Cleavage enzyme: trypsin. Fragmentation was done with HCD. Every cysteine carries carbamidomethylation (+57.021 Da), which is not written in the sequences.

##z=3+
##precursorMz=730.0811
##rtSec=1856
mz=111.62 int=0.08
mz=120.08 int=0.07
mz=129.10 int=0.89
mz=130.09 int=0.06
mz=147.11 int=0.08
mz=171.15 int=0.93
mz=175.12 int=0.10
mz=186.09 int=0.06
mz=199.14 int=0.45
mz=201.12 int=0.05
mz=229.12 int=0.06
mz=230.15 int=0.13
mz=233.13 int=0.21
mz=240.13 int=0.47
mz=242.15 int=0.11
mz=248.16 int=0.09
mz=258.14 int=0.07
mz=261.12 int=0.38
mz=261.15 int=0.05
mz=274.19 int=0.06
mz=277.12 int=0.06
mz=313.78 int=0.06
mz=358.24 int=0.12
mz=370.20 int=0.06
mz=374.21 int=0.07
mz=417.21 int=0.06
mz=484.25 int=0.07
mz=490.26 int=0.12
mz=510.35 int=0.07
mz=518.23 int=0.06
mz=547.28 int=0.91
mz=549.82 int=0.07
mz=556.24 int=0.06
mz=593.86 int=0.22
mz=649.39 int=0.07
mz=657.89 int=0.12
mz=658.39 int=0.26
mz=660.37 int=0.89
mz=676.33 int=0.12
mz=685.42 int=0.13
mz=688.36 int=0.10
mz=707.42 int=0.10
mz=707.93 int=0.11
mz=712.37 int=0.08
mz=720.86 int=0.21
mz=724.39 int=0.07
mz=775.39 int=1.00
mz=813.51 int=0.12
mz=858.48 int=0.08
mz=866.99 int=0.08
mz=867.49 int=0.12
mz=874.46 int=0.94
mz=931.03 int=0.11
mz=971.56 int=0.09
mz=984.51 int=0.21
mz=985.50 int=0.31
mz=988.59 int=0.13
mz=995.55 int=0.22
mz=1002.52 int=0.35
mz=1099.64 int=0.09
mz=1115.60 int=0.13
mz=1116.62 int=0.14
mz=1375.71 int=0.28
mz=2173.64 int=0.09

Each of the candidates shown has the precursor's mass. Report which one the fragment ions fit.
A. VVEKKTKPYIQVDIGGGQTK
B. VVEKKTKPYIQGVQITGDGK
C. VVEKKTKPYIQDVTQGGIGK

A

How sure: 99%
Annotation:
147.11,y_1
248.16,y_2
490.26,y_5
547.28,y_6
660.37,y_7
775.39,y_8
874.46,y_9
1002.52,y_10
1115.60,y_11
1375.71,y_13
688.36,y_13^2+
866.99,y_16^2+
931.03,y_17^2+
995.55,y_18^2+
199.14,b_2
685.42,b_6
813.51,b_7
593.86,b_10^2+
657.89,b_11^2+
707.42,b_12^2+
129.10,y_1-H2O
130.09,y_1-NH3
230.15,y_2-H2O
984.51,y_10-H2O
985.50,y_10-NH3
171.15,a_2
724.39,p-NH3^3+
201.12,int(VE-CO)
229.12,int(VE)
233.13,int(PY-CO)
240.13,int(EK-H2O)
242.15,int(IQ)
258.14,int(EK)
261.12,int(PY)
358.24,int(KKT)
374.21,int(PYI)
867.49,y_16^2+ M+1
1116.62,y_11 M+1